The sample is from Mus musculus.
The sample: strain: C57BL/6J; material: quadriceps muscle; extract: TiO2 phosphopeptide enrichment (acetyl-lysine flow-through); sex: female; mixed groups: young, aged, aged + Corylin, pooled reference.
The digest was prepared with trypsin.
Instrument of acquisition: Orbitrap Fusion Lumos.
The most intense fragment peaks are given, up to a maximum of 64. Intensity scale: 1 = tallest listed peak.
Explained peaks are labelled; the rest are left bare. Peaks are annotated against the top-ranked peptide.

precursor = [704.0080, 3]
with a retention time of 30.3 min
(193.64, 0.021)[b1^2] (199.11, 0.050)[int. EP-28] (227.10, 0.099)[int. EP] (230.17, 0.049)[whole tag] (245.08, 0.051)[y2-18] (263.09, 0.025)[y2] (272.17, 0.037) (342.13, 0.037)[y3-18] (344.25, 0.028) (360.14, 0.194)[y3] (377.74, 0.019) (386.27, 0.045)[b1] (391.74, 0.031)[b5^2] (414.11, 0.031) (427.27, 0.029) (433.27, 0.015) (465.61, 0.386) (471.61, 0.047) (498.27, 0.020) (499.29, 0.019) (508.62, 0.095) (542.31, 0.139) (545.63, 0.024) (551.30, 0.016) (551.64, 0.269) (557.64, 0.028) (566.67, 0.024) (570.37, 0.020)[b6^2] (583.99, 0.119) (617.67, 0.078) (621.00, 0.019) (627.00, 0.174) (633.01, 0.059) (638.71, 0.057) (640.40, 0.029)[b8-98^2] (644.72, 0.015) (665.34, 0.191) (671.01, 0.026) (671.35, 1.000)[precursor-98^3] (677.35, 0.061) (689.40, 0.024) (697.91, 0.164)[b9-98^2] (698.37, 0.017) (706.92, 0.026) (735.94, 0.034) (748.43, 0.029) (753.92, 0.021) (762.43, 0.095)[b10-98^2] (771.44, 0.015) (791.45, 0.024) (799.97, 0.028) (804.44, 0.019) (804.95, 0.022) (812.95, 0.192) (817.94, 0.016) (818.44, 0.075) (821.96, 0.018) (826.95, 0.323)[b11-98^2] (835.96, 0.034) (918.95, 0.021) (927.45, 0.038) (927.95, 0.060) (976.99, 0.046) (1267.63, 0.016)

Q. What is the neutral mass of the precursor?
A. The m/z less the proton mass (1.00728), all multiplied by 3, is 2109.002 Da.

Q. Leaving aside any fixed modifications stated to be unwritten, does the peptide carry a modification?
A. Yes. To report: a TMT 6/10/11-plex tag on the N-terminus, a TMT 6/10/11-plex tag on K6 and phosphorylation on S8.

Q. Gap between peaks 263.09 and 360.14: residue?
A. The gap is 97.05, which matches proline (P), residue mass 97.05.

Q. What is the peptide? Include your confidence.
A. [TMT6plex]-RPGLEK[TMT6plex]AS[Phospho]DEEPED (confident, 99%)

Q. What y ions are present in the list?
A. y2 and y3.

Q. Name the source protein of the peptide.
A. DIS3-like exonuclease 2 (Dis3l2, Q8CI75), residues 857 to 870.

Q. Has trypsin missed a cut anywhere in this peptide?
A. The missed-cleavage count is 1, with no cut after K6.